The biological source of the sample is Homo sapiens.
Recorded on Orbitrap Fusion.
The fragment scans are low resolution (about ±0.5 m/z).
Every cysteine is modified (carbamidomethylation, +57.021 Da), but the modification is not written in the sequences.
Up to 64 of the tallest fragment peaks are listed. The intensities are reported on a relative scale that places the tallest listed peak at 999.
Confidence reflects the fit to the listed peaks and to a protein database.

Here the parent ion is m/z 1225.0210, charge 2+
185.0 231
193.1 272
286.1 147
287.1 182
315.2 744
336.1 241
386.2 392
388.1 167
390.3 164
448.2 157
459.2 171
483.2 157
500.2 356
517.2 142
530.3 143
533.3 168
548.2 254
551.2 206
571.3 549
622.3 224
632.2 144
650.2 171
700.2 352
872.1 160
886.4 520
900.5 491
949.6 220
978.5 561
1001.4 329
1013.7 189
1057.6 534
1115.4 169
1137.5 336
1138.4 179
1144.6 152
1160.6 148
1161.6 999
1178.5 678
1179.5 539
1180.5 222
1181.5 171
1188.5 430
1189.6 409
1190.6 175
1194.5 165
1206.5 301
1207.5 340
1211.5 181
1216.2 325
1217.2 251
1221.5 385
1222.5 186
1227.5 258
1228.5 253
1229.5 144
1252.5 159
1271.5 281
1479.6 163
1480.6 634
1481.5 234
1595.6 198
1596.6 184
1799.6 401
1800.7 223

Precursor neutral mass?
2448.027 Da, where the mass equals 2 times (m/z − 1.00728).

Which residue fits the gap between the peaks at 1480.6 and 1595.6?
The observed gap, 115.0, agrees with the residue mass of aspartate (D), 115.0.

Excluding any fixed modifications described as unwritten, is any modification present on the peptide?
Yes, the peptide is modified: a heavy SILAC label on K15 and a heavy SILAC label on K23.

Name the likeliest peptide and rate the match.
GYDSAGVGFDGGNDK[Label:13C(6)15N(2)]DWEANACK[Label:13C(6)15N(2)] [very strong, 99%]

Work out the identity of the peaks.
- a2, 193.1
- y2, 315.2
- b3, 336.1
- y3, 386.2
- y4-NH3, 483.2
- y4, 500.2
- b6-H2O, 533.3
- b6, 551.2
- y5, 571.3
- a7, 622.3
- b7-H2O, 632.2
- b7, 650.2
- y6, 700.2
- y15++, 872.1
- y7, 886.4
- y16++, 900.5
- y18++, 978.5
- y8, 1001.4
- y20++, 1057.6
- y9, 1137.5
- y9 isotope, 1138.4
- p-H2O++, 1216.2
- y10, 1252.5
- y13, 1480.6
- y13 isotope, 1481.5
- y14, 1595.6
- y14 isotope, 1596.6
- y16, 1799.6
- y16 isotope, 1800.7